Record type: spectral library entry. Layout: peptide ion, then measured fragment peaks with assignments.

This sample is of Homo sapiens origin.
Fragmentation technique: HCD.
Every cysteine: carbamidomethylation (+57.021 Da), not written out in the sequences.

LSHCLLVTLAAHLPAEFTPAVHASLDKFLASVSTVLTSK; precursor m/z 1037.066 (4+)
234.144:14.8 (y2), 251.149:16.0 (internal-HL), 298.139:14.7 (internal-PAE), 335.190:18.9 (y3), 338.180:40.3 (b3), 448.276:28.5 (y4)
498.210:21.6 (b4), 519.291:21.6 (b9++), 520.288:14.5, 544.803:13.7 (y11-NH3++), 546.253:27.1 (internal-PAEFT), 554.812:14.0 (b10++)
558.800:33.1, 611.295:25.8 (b5), 644.862:22.5, 658.857:79.9 (b12++), 701.404:16.1, 706.425:13.4
710.364:14.9, 715.397:41.8 (b13++), 724.380:23.8 (b6), 735.419:18.6 (y7), 823.447:27.5 (b7), 906.490:16.3 (b8-H2O)
921.526:17.3 (y9), 924.497:25.9 (b8), 979.533:19.5, 992.561:35.1 (y10), 1019.571:16.1 (b9-H2O), 1086.104:33.0 (y21++)
1108.623:22.9 (b10), 1179.649:57.9 (b11), 1252.715:14.2 (y12), 1270.699:14.8, 1350.232:23.4 (y26-NH3++), 1358.727:100.0 (y26++)
1380.816:14.5 (y13), 1415.284:16.3 (y27++), 1484.327:14.2, 1695.960:18.1 (y16)
Posterior probability: 0.99

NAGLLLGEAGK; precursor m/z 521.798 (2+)
129.102:18.2 (y1-H2O), 130.087:9.0 (y1-NH3), 136.076:9.7, 141.066:16.2, 147.113:16.8 (y1), 157.061:51.4
158.093:39.1 (a2), 186.087:70.2 (b2), 200.103:10.8, 204.135:13.7 (y2), 208.064:10.0, 214.082:100.0
242.150:8.6 (internal-AGL), 243.109:40.0 (b3), 249.159:9.2, 262.140:27.3, 275.171:26.5 (y3), 284.009:13.4
285.119:52.3, 299.062:25.4, 301.060:33.4, 313.187:12.7, 346.974:10.3, 352.198:9.5
356.156:13.4, 356.194:9.6 (b4), 375.225:16.7, 384.225:11.4, 417.036:9.1, 446.262:26.4
461.235:46.3 (y5), 559.347:25.2, 574.321:46.7 (y6), 670.379:16.9 (y7-NH3), 687.405:75.4 (y7), 758.441:55.0
800.487:12.9 (y8), 829.478:11.3, 857.509:53.6 (y9), 938.523:17.4
Posterior probability: 0.99

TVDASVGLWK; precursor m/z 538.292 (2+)
84.045:2.7, 84.081:2.7 (imm K-NH3), 86.097:14.5 (imm L/I), 87.056:1.2, 101.071:6.6, 104.053:1.1
110.071:3.4, 120.081:2.7, 128.107:2.4, 129.102:6.5 (y1-H2O), 130.086:1.1 (y1-NH3), 136.075:1.2
147.113:5.2 (y1), 159.091:4.2 (imm W), 173.128:100.0 (a2), 175.118:1.3, 187.143:4.6, 201.123:20.4 (b2)
299.061:1.1, 316.149:4.6 (b3), 333.191:12.5 (y2), 355.160:1.0, 417.032:1.1, 430.193:1.1
454.231:1.2, 454.724:1.1, 503.297:6.5 (y4), 525.266:2.6, 543.276:2.5, 602.363:3.3 (y5)
689.403:5.5 (y6), 690.396:1.0, 760.434:7.2 (y7), 875.459:37.0 (y8)
Posterior probability: 0.99

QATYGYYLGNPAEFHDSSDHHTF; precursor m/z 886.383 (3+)
110.072:40.7 (imm H), 136.076:100.0 (imm Y), 155.082:30.9, 172.109:40.6 (a2), 182.093:18.4 (b2-H2O), 200.104:50.6 (b2)
237.123:20.4, 275.125:21.9 (internal-HH), 283.141:41.2 (b3-H2O), 284.123:18.5 (b3-NH3), 301.151:32.7 (b3), 384.157:30.0 (internal-YGY)
401.182:19.1, 404.194:34.2 (y3), 419.193:18.9, 447.186:24.1 (b4-NH3), 504.211:69.2 (b5-NH3), 541.254:36.5 (y4)
667.276:30.2 (b6-NH3), 737.246:21.1, 754.816:19.7 (y13-H2O++), 755.316:22.2 (y13-H2O++ 13C), 763.821:53.9 (y13++), 781.274:37.6
830.348:34.0 (y7), 840.350:22.0 (y15-H2O++), 849.353:52.2 (y15++), 880.384:30.9 (prec-H2O+++), 880.716:57.9 (prec-NH3+++), 905.892:47.4 (y16++)
945.367:19.1 (y8), 978.422:19.9 (y17-H2O++), 987.424:58.6 (y17++), 1082.428:27.9 (y9), 1088.961:19.5 (y19-NH3++), 1097.471:41.0 (y19++)
1179.503:26.6, 1229.511:42.4 (y10), 1230.031:30.6, 1526.634:41.0 (y13)
Posterior probability: 0.99